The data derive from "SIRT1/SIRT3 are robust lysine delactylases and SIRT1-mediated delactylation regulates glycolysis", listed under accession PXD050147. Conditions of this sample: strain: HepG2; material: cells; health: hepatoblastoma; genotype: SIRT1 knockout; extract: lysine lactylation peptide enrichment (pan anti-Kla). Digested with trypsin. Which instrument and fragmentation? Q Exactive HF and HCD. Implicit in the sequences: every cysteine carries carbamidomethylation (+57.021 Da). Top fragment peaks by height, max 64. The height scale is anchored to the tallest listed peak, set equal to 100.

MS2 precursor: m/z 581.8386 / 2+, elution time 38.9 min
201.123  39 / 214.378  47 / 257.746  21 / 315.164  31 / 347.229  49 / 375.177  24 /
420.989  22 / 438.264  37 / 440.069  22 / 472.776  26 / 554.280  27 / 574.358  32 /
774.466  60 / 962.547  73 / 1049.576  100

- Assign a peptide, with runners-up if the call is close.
  ISSTK(+72.02)NISIK - highly likely

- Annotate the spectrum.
  b2 at 201.123, internal K(+72.02)N at 315.164, y3 at 347.229, y7++ at 438.264, y8-H2O++ at 472.776, y5 at 574.358, y6 at 774.466, y8 at 962.547, y9 at 1049.576